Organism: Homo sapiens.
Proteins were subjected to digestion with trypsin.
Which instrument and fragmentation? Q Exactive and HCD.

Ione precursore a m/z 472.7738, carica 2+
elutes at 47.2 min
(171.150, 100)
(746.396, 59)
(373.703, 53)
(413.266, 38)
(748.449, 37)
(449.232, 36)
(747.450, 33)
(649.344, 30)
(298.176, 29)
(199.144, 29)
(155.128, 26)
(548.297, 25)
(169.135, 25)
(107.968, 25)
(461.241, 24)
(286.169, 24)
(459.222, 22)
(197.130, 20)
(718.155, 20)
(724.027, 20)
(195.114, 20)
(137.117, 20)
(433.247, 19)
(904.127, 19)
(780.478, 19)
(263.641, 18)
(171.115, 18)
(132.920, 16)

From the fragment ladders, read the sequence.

Precursor m/z 472.7738, charge 2+, neutral mass 943.533 Da.

y series, C-terminal end first, starting from the mass of water plus a proton (19.018):
y1 155.128: +136.110 = K(+8.01)
y2 286.169: +131.041 = M
y3 449.232: +163.063 = Y
y4 548.297: +99.065 = V
y5 649.344: +101.047 = T
y6 746.396: +97.052 = P
Beyond the last y ion, up to the whole peptide (MH+): 198.14 = a mass that would fit V + V

So far the sequence reads {198.14}PTVYMK[Label:13C(6)15N(2)], with masses in place of the unread parts.

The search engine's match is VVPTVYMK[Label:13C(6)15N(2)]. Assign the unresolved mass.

Gap 198.14 -> VV (198.137)
The peptide's calculated mass is 943.529 Da.

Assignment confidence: almost certain
Fragment ions:
y1-H2O 137.117
y1 155.128
int VP-CO 169.135
a2 171.150
int VP 197.130
b2 199.144
y2 286.169
int VPT 298.176
y6++ 373.703
y3 449.232
int PTVY 461.241
y4 548.297
y5 649.344
y6 746.396